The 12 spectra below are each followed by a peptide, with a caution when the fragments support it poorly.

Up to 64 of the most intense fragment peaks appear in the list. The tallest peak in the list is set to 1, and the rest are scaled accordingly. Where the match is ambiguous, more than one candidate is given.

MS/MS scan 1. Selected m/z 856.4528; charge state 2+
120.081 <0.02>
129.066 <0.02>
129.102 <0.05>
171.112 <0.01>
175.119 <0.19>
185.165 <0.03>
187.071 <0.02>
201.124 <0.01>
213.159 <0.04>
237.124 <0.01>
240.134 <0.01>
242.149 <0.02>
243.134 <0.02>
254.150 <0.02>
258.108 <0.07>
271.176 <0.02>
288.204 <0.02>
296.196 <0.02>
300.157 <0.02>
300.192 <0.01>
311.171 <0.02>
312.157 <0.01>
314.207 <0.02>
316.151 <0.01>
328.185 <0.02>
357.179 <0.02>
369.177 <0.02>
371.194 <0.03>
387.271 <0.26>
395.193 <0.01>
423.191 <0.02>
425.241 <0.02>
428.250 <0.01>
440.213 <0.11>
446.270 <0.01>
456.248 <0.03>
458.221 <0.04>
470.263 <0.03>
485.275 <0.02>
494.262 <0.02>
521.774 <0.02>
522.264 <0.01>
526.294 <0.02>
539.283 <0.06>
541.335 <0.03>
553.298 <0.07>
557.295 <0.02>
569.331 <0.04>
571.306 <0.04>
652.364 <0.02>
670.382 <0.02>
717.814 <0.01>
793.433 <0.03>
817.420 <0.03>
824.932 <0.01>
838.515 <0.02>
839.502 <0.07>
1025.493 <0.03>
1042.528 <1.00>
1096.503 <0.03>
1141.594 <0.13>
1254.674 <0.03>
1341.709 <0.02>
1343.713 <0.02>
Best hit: AGELSLVPQGQ(deam)GQSLAR (50%); or AGELSLVPQGQGQ(deam)SLAR (45%)
The peaks do not settle the modification site.
Annotated peaks, assuming the first: b2 129.066 | y1 175.119 | internal LV-CO 185.165 | internal GE 187.071 | internal LS 201.124 | internal LV 213.159 | internal EL 243.134 | b3 258.108 | internal LSL-H2O 296.196 | internal GEL 300.157 | internal SLV 300.192 | internal LSL 314.207 | b4 371.194 | b5-H2O 440.213 | y4 446.270 | b5 458.221 | y10++ 521.774 | b6-H2O 553.298 | y5-NH3 557.295 | b6 571.306 | b7-H2O 652.364 | b7 670.382 | y8 817.420 | y10-NH3 1025.493 | y10 1042.528 | y11 1141.594 | y12 1254.674 | y13 1341.709

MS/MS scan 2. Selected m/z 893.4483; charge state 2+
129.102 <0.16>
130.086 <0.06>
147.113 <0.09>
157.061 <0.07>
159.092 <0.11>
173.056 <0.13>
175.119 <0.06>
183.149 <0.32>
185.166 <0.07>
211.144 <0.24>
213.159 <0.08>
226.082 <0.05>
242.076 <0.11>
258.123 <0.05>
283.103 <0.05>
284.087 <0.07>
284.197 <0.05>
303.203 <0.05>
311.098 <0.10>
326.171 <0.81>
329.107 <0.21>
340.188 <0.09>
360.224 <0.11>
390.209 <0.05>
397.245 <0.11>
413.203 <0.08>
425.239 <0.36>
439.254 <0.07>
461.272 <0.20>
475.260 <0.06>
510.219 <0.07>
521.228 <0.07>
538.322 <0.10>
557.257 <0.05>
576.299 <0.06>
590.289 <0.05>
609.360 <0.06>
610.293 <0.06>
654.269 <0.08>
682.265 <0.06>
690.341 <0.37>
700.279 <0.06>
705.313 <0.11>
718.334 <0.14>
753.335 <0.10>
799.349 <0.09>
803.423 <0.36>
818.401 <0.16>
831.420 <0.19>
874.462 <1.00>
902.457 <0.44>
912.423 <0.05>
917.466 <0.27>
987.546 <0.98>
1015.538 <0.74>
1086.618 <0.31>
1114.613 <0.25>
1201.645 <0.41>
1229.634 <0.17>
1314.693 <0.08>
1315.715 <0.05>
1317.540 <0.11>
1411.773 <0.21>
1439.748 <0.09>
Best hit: unassigned

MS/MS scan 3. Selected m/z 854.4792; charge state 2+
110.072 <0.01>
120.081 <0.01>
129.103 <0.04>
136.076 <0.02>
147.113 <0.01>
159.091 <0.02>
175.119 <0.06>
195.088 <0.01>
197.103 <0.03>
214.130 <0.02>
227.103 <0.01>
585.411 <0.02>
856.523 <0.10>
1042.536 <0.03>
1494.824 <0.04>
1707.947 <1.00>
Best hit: GRPENVAAAQEALLLR (60%); or anything else (40%)
Annotated peaks: y1 175.119 | b2-NH3 197.103 | b2 214.130 | y5 585.411 | y14 1494.824 | parent 1707.947

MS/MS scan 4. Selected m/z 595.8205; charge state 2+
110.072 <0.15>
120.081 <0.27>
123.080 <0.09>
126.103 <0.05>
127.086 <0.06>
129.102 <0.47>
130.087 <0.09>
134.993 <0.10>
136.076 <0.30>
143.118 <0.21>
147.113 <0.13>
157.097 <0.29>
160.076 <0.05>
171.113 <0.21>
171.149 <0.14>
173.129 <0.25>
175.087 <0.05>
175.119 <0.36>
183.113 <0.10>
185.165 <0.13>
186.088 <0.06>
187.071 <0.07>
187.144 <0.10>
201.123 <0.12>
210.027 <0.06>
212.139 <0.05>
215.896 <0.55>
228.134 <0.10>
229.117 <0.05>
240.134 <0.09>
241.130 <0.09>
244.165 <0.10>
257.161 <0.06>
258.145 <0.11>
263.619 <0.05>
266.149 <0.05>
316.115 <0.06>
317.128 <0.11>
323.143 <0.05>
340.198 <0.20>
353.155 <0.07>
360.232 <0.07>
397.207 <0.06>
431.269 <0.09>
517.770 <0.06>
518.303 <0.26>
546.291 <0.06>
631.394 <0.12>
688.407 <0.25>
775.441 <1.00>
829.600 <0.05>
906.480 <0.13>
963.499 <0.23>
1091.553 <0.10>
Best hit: VGAGMSGISAGKR (99%)
Annotated peaks: a2 129.102 | internal GI-CO 143.118 | b2 157.097 | internal GI 171.113 | internal IS-CO 173.129 | y1 175.119 | internal IS-H2O 183.113 | internal GAG 186.088 | internal IS 201.123 | b3 228.134 | internal SGI-H2O 240.134 | internal AGK 257.161 | internal SGI 258.145 | internal GAGM 317.128 | y3 360.232 | y4 431.269 | y11++ 517.770 | y5 518.303 | y12++ 546.291 | y6 631.394 | y7 688.407 | y8 775.441 | y9 906.480 | y10 963.499 | y12 1091.553

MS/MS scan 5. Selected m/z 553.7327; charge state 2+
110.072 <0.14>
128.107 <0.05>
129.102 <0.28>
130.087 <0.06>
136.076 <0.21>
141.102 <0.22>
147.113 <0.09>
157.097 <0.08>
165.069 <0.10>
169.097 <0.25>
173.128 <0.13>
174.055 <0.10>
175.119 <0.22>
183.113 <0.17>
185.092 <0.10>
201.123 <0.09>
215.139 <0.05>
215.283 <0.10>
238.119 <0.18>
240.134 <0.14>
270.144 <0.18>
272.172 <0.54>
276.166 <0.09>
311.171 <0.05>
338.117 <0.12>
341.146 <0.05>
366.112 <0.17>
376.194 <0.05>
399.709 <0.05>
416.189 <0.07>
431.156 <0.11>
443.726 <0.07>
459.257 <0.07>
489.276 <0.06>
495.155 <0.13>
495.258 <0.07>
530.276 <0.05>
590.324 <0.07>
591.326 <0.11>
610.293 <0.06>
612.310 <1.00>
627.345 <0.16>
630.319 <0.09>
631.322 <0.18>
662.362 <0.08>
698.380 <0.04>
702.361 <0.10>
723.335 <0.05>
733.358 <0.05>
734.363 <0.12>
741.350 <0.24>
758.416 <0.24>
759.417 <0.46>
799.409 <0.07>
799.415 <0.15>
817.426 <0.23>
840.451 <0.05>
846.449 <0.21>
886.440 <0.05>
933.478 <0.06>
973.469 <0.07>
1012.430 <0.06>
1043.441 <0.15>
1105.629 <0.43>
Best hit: M(ox)W(diox)EPNEPR (90%)
Annotated peaks: y1 175.119 | y2 272.172 | a2 338.117 | internal EPN 341.146 | b2 366.112 | b3-CH4SO 431.156 | b3 495.155 | y5 612.310 | y6 741.350

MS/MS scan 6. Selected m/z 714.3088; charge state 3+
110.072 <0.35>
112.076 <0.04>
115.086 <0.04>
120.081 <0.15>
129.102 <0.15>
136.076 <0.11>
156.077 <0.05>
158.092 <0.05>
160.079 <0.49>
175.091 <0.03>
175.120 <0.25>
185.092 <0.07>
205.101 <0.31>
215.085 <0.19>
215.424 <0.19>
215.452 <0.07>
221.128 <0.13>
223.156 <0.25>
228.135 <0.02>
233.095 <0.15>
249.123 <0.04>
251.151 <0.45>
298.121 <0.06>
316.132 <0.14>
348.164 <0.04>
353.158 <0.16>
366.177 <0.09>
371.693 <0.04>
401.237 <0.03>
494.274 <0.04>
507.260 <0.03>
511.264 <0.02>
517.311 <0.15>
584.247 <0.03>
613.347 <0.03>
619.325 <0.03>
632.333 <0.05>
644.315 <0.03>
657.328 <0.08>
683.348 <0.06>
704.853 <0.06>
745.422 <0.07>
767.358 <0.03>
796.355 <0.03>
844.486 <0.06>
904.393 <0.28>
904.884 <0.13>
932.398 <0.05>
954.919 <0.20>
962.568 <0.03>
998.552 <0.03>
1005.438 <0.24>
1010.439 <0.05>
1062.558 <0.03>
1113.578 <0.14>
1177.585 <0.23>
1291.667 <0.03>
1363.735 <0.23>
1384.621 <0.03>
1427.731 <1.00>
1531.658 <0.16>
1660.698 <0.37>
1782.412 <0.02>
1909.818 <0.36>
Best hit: MTTFEES(fo)ERESEYGYVR (40%); or MTTFEESERES(fo)EYGYVR (40%); or anything else (20%)
The peaks do not settle the modification site.
Annotated peaks, assuming the first: imm. F 120.081 | imm. Y 136.076 | y1-NH3 158.092 | y1 175.120 | a2 205.101 | b2-H2O 215.085 | b2 233.095 | b3-H2O 316.132 | y4 494.274 | y5 657.328 | y14++ 904.393 | y15++ 954.919 | y16++ 1005.438 | y11-H2O 1384.621 | y12 1531.658 | y13 1660.698

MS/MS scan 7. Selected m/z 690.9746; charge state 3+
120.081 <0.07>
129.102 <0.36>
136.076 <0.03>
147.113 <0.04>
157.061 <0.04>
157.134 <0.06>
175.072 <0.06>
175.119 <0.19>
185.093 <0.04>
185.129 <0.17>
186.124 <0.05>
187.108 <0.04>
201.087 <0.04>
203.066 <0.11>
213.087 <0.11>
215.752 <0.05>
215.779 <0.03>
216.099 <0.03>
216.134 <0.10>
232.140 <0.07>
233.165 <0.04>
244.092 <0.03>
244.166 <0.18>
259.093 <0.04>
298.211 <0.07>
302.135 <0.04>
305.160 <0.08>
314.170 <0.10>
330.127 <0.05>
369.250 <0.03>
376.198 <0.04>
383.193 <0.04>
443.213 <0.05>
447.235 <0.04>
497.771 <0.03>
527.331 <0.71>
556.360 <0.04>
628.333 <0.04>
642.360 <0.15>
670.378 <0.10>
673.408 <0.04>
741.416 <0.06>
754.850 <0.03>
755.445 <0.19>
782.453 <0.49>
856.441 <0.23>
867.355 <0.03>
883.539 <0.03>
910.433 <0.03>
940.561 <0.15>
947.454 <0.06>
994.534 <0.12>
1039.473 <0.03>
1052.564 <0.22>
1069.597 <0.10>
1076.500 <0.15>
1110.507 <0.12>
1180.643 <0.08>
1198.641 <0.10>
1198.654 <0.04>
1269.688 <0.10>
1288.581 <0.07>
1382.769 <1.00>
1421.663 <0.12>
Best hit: SDVSSSSPDVAEEEAEHAPK (90%)
Annotated peaks: y1-H2O 129.102 | y1 147.113 | a2 175.072 | b2 203.066 | y2 244.166 | b3 302.135 | y14++ 754.850 | y8 910.433 | y9 1039.473 | y10 1110.507 | y13 1421.663

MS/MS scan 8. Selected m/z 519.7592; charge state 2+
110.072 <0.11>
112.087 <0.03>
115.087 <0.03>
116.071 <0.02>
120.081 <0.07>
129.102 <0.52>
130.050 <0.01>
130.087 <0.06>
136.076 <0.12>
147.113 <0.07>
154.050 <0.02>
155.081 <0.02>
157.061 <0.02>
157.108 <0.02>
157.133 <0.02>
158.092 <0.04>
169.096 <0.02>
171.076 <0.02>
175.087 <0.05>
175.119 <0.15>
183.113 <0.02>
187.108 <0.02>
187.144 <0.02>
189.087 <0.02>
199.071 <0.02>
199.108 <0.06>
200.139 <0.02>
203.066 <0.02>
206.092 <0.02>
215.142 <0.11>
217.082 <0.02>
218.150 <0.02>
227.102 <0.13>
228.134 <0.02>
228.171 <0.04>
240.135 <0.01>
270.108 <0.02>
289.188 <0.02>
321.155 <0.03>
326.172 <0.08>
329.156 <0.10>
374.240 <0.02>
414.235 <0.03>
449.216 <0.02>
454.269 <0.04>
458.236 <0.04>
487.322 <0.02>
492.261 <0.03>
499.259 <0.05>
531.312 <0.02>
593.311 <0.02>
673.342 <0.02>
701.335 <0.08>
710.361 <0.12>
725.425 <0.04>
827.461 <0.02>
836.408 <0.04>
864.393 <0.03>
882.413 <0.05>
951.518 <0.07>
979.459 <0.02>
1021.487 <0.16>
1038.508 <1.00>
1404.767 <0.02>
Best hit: RGDLGW(ox)YR (75%); or anything else (25%)
Annotated peaks: imm. R-NH3 112.087 | imm. Y 136.076 | y1-H2O 157.108 | y1-NH3 158.092 | y1 175.119 | y2-NH3 321.155 | b3 329.156 | b5 499.259 | a6 673.342 | b6 701.335 | y5 710.361 | a7 836.408 | b7 864.393 | y7 882.413 | parent 1038.508

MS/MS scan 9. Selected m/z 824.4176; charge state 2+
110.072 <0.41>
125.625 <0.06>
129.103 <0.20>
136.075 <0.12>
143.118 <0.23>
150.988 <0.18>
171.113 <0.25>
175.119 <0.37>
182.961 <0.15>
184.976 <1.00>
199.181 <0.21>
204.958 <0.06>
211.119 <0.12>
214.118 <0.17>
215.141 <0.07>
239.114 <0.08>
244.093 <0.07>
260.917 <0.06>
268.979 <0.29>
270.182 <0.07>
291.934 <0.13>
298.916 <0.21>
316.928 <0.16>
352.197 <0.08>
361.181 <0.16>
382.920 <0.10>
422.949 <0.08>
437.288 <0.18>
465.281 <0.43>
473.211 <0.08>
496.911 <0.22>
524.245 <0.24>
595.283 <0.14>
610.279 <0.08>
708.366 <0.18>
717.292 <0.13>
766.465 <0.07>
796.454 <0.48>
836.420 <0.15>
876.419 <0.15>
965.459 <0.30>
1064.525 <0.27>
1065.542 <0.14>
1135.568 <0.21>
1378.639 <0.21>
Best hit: GIVNEAVQ(deam)QIAYADR (95%)
Annotated peaks: imm. Y 136.075 | a2 143.118 | b2 171.113 | y1 175.119 | b3 270.182 | y3 361.181 | y4 524.245 | y5 595.283 | y6 708.366 | y7 836.420 | y8 965.459 | y9 1064.525 | y10 1135.568 | y12 1378.639

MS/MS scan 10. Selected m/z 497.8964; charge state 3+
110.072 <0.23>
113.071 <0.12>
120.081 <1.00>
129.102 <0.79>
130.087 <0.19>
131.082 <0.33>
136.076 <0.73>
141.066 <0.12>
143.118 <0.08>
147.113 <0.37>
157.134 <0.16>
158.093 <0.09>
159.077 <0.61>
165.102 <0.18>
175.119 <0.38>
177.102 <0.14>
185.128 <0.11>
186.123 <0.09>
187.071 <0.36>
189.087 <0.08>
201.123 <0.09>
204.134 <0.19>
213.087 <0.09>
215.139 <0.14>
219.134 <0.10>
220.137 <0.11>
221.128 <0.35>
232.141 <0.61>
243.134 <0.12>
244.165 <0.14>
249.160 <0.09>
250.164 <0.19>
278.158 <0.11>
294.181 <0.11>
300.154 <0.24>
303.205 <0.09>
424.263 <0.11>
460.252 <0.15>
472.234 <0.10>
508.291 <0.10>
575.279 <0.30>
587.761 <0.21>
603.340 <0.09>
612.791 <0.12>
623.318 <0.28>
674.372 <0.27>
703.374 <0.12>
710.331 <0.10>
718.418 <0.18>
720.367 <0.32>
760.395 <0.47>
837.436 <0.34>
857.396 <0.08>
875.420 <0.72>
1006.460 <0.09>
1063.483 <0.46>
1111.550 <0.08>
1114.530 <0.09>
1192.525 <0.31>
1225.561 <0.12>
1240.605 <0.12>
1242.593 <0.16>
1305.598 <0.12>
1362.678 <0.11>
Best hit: DAIEGMN(deam)GKDLDGR (99%)
Annotated peaks: y1-NH3 158.093 | a2 159.077 | y1 175.119 | b2 187.071 | y2 232.141 | b3 300.154 | y4 460.252 | y5 575.279 | y11-H2O++ 587.761 | y6 703.374 | y7 760.395 | y8 875.420 | y9 1006.460 | y10 1063.483 | y11 1192.525

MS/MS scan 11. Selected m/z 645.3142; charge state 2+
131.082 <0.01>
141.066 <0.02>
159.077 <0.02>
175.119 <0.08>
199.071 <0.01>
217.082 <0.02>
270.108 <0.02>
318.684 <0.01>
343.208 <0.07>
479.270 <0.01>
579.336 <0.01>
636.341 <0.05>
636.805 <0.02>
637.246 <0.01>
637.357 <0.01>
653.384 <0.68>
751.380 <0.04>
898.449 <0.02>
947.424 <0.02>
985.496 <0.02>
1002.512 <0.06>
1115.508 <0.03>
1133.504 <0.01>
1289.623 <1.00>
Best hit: ASESFDGPRPAR (90%)
Annotated peaks: a2 131.082 | b2-H2O 141.066 | b2 159.077 | y1 175.119 | internal SE-H2O 199.071 | internal SE 217.082 | b3-H2O 270.108 | y6-NH3++ 318.684 | y3 343.208 | y5-NH3 579.336 | parent-NH3++ 636.805 | b6 637.246 | y6 653.384 | y7-NH3 751.380 | y8-NH3 898.449 | b9 947.424 | y9 1002.512 | b11 1115.508 | parent 1289.623

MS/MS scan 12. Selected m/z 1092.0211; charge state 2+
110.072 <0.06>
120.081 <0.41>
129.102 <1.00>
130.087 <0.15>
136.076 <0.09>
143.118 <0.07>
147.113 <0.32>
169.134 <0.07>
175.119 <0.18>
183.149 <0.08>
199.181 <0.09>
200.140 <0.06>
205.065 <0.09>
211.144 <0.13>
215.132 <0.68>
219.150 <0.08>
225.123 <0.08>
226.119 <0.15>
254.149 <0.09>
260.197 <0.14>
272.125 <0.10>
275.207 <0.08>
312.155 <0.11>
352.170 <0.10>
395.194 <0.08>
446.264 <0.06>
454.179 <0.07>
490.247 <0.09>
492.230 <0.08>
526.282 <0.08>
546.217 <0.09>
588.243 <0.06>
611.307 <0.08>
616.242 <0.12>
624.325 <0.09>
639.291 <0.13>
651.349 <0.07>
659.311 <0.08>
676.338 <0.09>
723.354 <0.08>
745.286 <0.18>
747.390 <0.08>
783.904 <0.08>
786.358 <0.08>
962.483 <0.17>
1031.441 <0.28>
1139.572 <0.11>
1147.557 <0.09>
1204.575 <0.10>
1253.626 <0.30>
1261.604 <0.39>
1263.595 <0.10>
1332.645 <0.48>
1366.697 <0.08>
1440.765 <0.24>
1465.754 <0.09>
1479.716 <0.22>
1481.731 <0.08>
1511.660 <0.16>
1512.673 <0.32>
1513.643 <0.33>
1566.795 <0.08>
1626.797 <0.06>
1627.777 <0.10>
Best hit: GM(ox)FGFFFAGGPVNNFDDAKK with an M+1 precursor (90%)
Annotated peaks: imm. F 120.081 | y1-H2O 129.102 | y1-NH3 130.087 | y1 147.113 | b2 205.065 | internal GPV 254.149 | y2 275.207 | b6-CH4SO 639.291 | y6 723.354 | b7-CH4SO 786.358 | y10 1147.557 | y11 1204.575 | y12 1261.604 | y13 1332.645 | y14 1479.716 | y15 1626.797

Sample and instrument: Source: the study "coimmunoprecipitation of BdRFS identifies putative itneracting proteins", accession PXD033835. The sample derives from Brachypodium distachyon. The protease here was trypsin. Instrument = Q Exactive HF. Fragments with a clear isotope pattern were recalculated as singly charged ions.